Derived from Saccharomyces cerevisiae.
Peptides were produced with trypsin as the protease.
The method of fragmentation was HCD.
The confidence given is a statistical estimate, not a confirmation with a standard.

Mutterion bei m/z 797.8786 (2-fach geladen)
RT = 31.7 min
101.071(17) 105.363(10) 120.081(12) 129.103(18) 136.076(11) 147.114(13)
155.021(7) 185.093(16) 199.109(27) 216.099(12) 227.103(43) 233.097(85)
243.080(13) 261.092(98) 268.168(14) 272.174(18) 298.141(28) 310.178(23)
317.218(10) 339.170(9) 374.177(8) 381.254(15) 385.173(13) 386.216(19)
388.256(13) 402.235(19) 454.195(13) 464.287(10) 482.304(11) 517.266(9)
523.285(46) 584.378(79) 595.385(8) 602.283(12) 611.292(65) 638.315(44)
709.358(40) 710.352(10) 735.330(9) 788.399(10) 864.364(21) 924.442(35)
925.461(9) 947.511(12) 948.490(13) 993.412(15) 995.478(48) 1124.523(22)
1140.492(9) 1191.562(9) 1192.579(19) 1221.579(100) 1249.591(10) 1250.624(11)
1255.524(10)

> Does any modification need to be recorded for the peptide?
Yes, deamidation on N10.

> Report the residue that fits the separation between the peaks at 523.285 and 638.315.
Measured gap 115.030 versus residue mass 115.027: a match to asparagine (N) with deamidation.

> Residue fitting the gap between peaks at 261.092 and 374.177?
The two peaks differ by 113.085; this matches leucine or isoleucine (L/I), residue mass 113.084.

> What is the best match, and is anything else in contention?
EMIPEASQAN(deam)GGVYK
How sure: confident
Not ruled out: none found

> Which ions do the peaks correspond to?
1221.579: y12+, 261.092: b2+, 233.097: a2+, 611.292: y12++, 995.478: y10+, 523.285: y5+, 638.315: y6+, 227.103: PE internal, 709.358: y7+, 924.442: y9+, 298.141: PEA internal, 199.109: PE-CO internal, 310.178: y2+, 1124.523: y11+, 129.103: y1-H2O+, 101.071: immonium Q, 243.080: b2-H2O+, 147.114: y1+, 385.173: PEAS internal, 602.283: y12-H2O++, 216.099: SQ internal, 136.076: immonium Y, 374.177: b3+

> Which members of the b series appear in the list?
b2 and b3.

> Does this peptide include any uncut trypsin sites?
Missed sites: 0.